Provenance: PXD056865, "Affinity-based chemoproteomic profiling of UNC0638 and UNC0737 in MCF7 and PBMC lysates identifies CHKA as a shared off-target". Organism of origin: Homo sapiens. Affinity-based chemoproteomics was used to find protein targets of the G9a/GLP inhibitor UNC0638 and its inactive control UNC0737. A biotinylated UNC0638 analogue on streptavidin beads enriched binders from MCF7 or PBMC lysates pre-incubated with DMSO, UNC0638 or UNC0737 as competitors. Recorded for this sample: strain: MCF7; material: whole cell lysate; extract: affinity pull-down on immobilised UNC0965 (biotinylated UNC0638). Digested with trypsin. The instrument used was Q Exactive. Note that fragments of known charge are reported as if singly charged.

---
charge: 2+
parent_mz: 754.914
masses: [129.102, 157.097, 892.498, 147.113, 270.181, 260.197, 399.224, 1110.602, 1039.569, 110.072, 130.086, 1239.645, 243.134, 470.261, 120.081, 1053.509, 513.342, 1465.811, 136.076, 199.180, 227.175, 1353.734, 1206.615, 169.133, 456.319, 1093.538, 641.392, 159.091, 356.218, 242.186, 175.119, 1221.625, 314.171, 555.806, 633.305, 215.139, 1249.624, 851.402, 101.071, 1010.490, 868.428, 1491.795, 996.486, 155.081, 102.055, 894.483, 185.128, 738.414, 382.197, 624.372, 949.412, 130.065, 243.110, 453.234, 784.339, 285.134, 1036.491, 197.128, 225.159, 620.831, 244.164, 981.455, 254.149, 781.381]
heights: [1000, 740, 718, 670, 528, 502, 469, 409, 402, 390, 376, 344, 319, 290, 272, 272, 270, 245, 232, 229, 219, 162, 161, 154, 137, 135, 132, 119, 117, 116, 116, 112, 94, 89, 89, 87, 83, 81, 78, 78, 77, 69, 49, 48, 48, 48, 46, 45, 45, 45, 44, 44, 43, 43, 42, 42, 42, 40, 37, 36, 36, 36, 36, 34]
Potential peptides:
  [Carbamyl]-LLEAFHNQGPVIK [fairly high, 85%]
  other [very low, 15%]
Mods: carbamylation on the N-terminus
Theoretical neutral mass: 1507.8147 Da
Share of listed intensity explained: 79%
Bond coverage: 10 of 12
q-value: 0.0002
Annotation: immonium Q 101.071; immonium E 102.055; immonium H 110.072; immonium F 120.081; a1 129.102; y1-NH3 130.086; y1 147.113; int. GP 155.081; b1 157.097; int. PV-CO 169.133; int. PV 197.128; int. LE-CO 215.139; a2 242.186; int. NQ 243.110; int. LE 243.134; int. GPV 254.149; y2 260.197; b2 270.181; int. FH 285.134; int. LEA 314.171; b3 399.224; y4 456.319; b4 470.261; y5 513.342; y10 2+ 555.806; y6-NH3 624.372; y6 641.392; y7-NH3 738.414; b7-NH3 851.402; b7 868.428; y8 892.498; b8 996.486; b9-NH3 1036.491; y9 1039.569; b9 1053.509; y10 1110.602; y11 1239.645; b11 1249.624